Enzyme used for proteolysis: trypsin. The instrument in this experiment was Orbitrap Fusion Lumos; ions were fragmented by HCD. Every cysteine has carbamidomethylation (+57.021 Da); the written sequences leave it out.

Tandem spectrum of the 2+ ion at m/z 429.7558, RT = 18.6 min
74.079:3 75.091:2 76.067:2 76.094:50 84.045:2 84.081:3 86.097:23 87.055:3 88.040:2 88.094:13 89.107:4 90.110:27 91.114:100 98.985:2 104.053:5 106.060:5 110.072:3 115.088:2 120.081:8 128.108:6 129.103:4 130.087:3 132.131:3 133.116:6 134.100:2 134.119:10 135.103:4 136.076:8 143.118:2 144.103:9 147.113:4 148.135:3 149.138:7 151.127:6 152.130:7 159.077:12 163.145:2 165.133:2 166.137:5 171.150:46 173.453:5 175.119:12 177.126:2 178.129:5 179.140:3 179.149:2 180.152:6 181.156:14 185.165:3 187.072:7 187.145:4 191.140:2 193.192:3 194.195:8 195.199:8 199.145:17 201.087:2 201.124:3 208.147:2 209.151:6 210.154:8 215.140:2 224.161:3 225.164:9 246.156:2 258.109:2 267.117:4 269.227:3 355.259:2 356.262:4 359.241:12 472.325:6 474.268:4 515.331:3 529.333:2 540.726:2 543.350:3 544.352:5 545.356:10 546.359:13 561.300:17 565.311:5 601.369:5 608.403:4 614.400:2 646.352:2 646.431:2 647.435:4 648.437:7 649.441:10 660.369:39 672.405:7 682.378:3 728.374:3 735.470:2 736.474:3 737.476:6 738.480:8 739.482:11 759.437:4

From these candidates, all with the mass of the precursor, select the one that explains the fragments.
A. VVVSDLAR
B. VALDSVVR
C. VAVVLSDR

The answer is A.

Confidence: very strong
Interpreted peaks: y(1) +R = 175.119; y(2) +A = 246.156; y(3) +L = 359.241; y(4) +D = 474.268; y(5) +S = 561.300; y(6) +V = 660.369; y(7) +V = 759.437; b(2) +VV = 199.145; a(2) = 171.150; imm(L/I) = 86.097; imm(D) = 88.040